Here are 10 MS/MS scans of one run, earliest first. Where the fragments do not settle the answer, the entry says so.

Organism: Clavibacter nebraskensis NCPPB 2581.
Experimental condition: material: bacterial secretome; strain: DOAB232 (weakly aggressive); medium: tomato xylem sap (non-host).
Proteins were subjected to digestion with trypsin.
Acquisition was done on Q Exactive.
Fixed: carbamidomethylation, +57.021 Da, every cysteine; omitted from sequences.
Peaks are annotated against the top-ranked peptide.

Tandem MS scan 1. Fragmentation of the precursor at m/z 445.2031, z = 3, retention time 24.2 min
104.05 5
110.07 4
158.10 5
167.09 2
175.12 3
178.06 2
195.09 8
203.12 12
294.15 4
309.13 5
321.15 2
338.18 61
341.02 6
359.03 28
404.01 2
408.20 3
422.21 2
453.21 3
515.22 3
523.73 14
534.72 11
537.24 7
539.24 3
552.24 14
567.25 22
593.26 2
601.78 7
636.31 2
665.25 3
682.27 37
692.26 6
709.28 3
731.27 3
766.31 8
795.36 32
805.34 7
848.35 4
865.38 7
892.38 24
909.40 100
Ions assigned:
ion	m/z
y7	909.40
y2	338.18
y5	682.27
y6	795.36
y7-NH3	892.38
y4	567.25
y9++	552.24
y8++	523.73
a2	203.12
internal GH	195.09
y10++	601.78
immonium M	104.05
internal GHN	309.13
internal VGH	294.15
immonium H	110.07
y8-NH3++	515.22
y3	453.21
y5-NH3	665.25
internal VGHN	408.20
y1	175.12
y2-NH3	321.15
internal GH-CO	167.09
y10-NH3++	593.26
internal GHNL	422.21
Proposed peptides:
1. MVGHNLDNDYR (0.99)
Matched intensity: 78%

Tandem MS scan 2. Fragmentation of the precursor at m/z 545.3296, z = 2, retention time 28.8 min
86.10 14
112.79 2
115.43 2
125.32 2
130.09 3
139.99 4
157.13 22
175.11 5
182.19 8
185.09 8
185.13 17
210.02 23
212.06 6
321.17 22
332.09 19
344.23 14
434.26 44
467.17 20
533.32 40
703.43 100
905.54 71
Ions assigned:
ion	m/z
y7	703.43
y9	905.54
y4	434.26
y5	533.32
y3	321.17
a2	157.13
b2	185.13
immonium L/I	86.10
y1-NH3	130.09
Proposed peptides:
1. LATTAVVISSK (0.99)
Matched intensity: 75%

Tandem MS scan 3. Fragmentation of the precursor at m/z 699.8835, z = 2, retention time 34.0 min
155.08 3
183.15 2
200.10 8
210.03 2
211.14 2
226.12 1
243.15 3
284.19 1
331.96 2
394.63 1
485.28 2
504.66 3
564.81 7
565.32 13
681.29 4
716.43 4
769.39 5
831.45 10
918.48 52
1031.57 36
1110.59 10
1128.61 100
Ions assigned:
ion	m/z
y11	1128.61
y9	918.48
y10	1031.57
y8	831.45
y11-H2O	1110.59
b3	200.10
y11++	564.81
y7	716.43
internal PL-CO	183.15
internal PL	211.14
Proposed peptides:
1. AGAAPLSDTVAAQVK (0.90)
Matched intensity: 85%

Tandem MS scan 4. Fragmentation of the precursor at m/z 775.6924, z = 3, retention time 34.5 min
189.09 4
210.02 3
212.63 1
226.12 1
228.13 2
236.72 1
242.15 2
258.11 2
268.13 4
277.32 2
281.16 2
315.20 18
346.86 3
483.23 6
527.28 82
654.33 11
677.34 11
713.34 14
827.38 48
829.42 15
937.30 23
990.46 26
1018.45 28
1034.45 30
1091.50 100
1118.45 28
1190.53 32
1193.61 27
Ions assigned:
ion	m/z
y10	1091.50
y5	527.28
b12	1034.45
y3	315.20
y7	713.34
internal GAE	258.11
Proposed peptides:
1. AGAETAGGQYGATVTYNADPDPAK (0.90)
Matched intensity: 47%

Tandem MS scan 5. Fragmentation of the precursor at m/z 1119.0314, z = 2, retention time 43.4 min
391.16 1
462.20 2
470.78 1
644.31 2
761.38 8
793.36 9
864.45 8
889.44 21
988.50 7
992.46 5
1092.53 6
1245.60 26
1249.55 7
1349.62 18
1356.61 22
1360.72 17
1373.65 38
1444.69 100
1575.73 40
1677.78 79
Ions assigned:
ion	m/z
y13	1444.69
y14	1575.73
y12	1373.65
y11	1245.60
y12-NH3	1356.61
y8	889.44
b8	793.36
y7	761.38
b12	1249.55
y9	988.50
b10	992.46
b7-H2O	644.31
b5	462.20
internal AGFD	391.16
Proposed peptides:
1. AAGFDVTMAQEQVQDNSQIGK (0.90)
Matched intensity: 69%

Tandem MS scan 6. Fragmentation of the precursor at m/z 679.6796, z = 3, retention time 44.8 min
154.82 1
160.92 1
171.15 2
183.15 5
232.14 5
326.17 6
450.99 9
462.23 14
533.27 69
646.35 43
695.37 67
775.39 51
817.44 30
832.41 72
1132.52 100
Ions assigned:
ion	m/z
y11	1132.52
y8	832.41
y5	533.27
b7	695.37
y7	775.39
y6	646.35
y4	462.23
y2	232.14
a2	171.15
Proposed peptides:
1. VVDPLGNPIDGQGEIATEGR (0.90)
Matched intensity: 89%

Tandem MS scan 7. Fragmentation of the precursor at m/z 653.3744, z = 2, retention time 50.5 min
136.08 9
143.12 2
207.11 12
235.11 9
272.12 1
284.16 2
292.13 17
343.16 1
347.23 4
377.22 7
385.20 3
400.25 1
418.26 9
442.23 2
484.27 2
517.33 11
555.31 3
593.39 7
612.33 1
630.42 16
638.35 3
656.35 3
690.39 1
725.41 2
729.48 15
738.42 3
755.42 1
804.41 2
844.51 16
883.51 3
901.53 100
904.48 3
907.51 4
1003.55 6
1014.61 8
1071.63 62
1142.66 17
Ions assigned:
ion	m/z
y9	901.53
y11	1071.63
b3	292.13
y12	1142.66
y8	844.51
y6	630.42
y7	729.48
a2	207.11
y5	517.33
y4	418.26
b2	235.11
immonium Y	136.08
y10	1014.61
y3	347.23
y9-H2O	883.51
internal LGDV	385.20
internal GLGD	343.16
internal GDV	272.12
y4-H2O	400.25
Proposed peptides:
1. YAGLGDVIVATVK (0.99)
Matched intensity: 85%

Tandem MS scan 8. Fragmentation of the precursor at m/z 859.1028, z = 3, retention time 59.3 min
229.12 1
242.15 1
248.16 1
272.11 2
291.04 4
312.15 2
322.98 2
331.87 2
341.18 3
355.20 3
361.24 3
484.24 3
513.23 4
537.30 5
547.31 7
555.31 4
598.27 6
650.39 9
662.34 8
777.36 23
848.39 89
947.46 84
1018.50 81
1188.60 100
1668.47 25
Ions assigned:
ion	m/z
y12	1188.60
y8	848.39
y9	947.46
y10	1018.50
y7	777.36
y6	662.34
y5	547.31
b5-H2O	484.24
y3	361.24
b3-H2O	312.15
internal LQ	242.15
y2	248.16
b2	229.12
Proposed peptides:
1. EVTATGANLQMASIGLAVADDADLTK (0.90)
Matched intensity: 86%

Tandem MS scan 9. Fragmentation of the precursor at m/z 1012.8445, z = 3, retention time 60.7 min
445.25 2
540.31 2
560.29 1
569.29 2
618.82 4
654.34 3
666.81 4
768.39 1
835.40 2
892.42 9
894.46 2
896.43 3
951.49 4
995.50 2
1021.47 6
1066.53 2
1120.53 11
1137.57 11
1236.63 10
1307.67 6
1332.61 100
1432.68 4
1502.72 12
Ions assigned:
ion	m/z
y13	1332.61
y15	1502.72
y11	1120.53
b13	1137.57
b14	1236.63
y9	892.42
y10	1021.47
b15	1307.67
y13++	666.81
b12	951.49
y4	445.25
b7	540.31
b11	894.46
y8	835.40
Proposed peptides:
1. LLGGGAAPEGAGWVAQVAVPDVEGGFADAQAR (0.90)
Matched intensity: 89%

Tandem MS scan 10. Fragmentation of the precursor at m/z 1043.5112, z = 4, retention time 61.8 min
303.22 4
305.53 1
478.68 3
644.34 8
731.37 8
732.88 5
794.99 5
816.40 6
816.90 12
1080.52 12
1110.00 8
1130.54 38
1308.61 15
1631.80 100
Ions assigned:
ion	m/z
y14	1631.80
y20++	1130.54
y6	731.37
y5	644.34
y14++	816.40
y2	303.22
Proposed peptides:
1. FAPSLEGVAPVHIYEAMVTGPQNMPVFNDTNISPEDKR (0.60)